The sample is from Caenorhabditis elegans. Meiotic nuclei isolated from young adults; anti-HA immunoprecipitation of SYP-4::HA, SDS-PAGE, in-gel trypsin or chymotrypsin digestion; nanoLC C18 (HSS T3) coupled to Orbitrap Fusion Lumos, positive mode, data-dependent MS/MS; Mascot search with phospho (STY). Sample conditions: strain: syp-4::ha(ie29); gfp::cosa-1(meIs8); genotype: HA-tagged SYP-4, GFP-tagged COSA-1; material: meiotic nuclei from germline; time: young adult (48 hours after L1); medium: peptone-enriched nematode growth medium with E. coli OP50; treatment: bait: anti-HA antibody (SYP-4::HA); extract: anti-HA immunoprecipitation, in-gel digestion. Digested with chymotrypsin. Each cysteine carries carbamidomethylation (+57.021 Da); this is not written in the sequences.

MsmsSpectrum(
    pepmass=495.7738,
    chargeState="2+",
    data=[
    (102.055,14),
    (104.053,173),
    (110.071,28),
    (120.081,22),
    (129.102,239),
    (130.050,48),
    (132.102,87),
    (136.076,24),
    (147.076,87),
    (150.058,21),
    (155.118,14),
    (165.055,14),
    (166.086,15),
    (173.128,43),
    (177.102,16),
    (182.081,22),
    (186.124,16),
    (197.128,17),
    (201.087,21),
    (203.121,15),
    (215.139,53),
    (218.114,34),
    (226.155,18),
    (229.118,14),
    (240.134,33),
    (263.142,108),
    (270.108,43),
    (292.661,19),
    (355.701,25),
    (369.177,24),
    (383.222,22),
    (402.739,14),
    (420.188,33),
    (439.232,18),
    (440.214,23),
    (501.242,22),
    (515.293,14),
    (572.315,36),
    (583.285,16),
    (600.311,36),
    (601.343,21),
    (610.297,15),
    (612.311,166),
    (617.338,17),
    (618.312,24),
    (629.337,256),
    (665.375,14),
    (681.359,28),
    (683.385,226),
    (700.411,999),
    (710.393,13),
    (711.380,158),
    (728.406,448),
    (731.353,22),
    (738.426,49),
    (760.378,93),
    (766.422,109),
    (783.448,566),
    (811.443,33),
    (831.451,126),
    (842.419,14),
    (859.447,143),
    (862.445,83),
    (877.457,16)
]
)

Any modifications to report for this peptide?
No reportable modification.

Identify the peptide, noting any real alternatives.
KTRENVML
Match confidence: confident
Other possibilities: none found

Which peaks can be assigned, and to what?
{"102.055": "imm. E", "104.053": "imm. M", "132.102": "y1", "263.142": "y2", "355.701": "b6-H2O++", "501.242": "TREN internal", "515.293": "b4", "601.343": "a5", "612.311": "b5-NH3", "629.337": "b5", "700.411": "a6", "710.393": "b6-H2O", "711.380": "b6-NH3", "728.406": "b6", "831.451": "a7", "842.419": "b7-NH3", "859.447": "b7", "862.445": "y7"}

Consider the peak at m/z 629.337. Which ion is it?
m/z 629.337 is identified as b5, representing the first 5 residues (KTREN), charge 1+.

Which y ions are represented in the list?
y1, y2 and y7.

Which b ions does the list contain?
b4, b5, b6 and b7.